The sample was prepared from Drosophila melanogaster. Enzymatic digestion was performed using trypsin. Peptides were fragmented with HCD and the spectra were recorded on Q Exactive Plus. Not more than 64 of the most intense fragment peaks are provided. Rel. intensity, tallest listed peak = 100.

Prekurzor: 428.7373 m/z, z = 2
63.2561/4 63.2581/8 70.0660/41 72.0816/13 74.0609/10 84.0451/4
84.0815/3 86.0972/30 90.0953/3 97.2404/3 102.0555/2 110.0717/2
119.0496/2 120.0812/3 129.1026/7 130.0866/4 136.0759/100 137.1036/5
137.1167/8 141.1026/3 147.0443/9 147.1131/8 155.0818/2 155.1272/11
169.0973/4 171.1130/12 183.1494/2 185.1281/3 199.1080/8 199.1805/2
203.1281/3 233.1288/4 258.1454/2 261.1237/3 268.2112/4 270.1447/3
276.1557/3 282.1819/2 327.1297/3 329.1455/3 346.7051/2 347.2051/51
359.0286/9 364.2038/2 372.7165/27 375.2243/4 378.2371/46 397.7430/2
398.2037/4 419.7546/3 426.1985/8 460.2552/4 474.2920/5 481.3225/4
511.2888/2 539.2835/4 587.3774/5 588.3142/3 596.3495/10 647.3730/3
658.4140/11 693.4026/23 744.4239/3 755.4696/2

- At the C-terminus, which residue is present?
  K, that is, lysine.

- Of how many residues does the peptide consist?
  It has 7 residues.

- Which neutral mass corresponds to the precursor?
  855.460 Da, the result of (m/z minus 1.00728) times 2.

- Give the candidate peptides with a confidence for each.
  1. YPDNVLK[Label:13C(6)15N(2)] (confidence 0.98)

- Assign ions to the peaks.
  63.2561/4 [unassigned] 63.2581/8 [unassigned] 70.0660/41 [immonium P] 72.0816/13 [immonium V] 74.0609/10 [unassigned] 84.0451/4 [unassigned]
84.0815/3 [unassigned] 86.0972/30 [immonium L/I] 90.0953/3 [unassigned] 97.2404/3 [unassigned] 102.0555/2 [unassigned] 110.0717/2 [unassigned]
119.0496/2 [unassigned] 120.0812/3 [unassigned] 129.1026/7 [unassigned] 130.0866/4 [unassigned] 136.0759/100 [immonium Y] 137.1036/5 [unassigned]
137.1167/8 [y1-H2O] 141.1026/3 [unassigned] 147.0443/9 [unassigned] 147.1131/8 [unassigned] 155.0818/2 [unassigned] 155.1272/11 [y1]
169.0973/4 [unassigned] 171.1130/12 [unassigned] 183.1494/2 [unassigned] 185.1281/3 [unassigned] 199.1080/8 [unassigned] 199.1805/2 [unassigned]
203.1281/3 [unassigned] 233.1288/4 [a2] 258.1454/2 [unassigned] 261.1237/3 [b2] 268.2112/4 [y2] 270.1447/3 [unassigned]
276.1557/3 [unassigned] 282.1819/2 [unassigned] 327.1297/3 [int. PDN] 329.1455/3 [int. DNV] 346.7051/2 [unassigned] 347.2051/51 [y6²⁺]
359.0286/9 [unassigned] 364.2038/2 [unassigned] 372.7165/27 [unassigned] 375.2243/4 [unassigned] 378.2371/46 [unassigned] 397.7430/2 [unassigned]
398.2037/4 [unassigned] 419.7546/3 [unassigned] 426.1985/8 [int. PDNV] 460.2552/4 [unassigned] 474.2920/5 [unassigned] 481.3225/4 [y4]
511.2888/2 [unassigned] 539.2835/4 [int. PDNVL] 587.3774/5 [unassigned] 588.3142/3 [unassigned] 596.3495/10 [y5] 647.3730/3 [unassigned]
658.4140/11 [unassigned] 693.4026/23 [y6] 744.4239/3 [unassigned] 755.4696/2 [unassigned]

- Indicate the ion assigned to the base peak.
  At m/z 136.0759 the ion is immonium Y, which denotes the immonium ion of tyrosine.

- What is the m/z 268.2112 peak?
  The annotation at m/z 268.2112 is y2, which stands for the last 2 residues (LK), charge 1+.

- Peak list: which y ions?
  y1, y2, y4, y5 and y6.

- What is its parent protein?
  Failed axon connections (fax, Q95RI5), residues 216 to 222; number of other genes with the same peptide: 1.